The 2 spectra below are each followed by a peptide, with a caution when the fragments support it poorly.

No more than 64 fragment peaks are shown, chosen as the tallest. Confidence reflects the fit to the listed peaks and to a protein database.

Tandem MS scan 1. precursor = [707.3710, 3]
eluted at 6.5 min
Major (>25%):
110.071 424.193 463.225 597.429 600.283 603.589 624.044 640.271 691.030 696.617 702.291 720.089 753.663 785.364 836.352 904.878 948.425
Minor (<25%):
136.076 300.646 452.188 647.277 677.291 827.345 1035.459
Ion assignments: -
Assignment: none found
Observed mass: 2119.091 Da

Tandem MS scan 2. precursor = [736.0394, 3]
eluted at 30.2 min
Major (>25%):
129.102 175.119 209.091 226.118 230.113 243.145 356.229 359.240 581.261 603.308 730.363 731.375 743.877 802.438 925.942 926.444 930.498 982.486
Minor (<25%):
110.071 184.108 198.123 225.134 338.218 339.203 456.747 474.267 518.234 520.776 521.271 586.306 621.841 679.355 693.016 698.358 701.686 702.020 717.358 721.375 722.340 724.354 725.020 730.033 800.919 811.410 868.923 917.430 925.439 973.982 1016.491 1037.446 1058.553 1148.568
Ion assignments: 175.119 y1 | 359.240 y3 | 474.267 y4 | 603.308 y5 | 802.438 y7 | 930.498 y8 | 1058.553 y9 | 621.841 y11²⁺ | 679.355 y12²⁺ | 743.877 y13²⁺ | 868.923 y15²⁺ | 925.942 y16²⁺ | 982.486 y17²⁺ | 243.145 b2 | 356.229 b3 | 518.234 b9²⁺ | 1016.491 b18²⁺ | 456.747 y8-H2O²⁺ | 520.776 y9-H2O²⁺ | 521.271 y9-NH3²⁺ | 917.430 y16-NH3²⁺ | 225.134 b2-H2O | 226.118 b2-NH3 | 338.218 b3-H2O | 339.203 b3-NH3 | 730.033 p-H2O³⁺ | 730.363 p-NH3³⁺ | 926.444 y16²⁺ isotope
Assignment: NKLNDLEDALQQAKEDLAR with a sodium ion in place of a proton (+21.982 Da) (unlocalised)
Estimated confidence: 90%
Next best: -
Observed mass: 2205.096 Da

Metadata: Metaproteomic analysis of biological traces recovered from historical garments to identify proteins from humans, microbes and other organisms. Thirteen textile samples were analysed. The sample: material: biological traces on historical clothing; extract: SDS-PAGE single band, trypsin digest. For digestion, trypsin was used. What were the spectra measured on? Orbitrap Astral.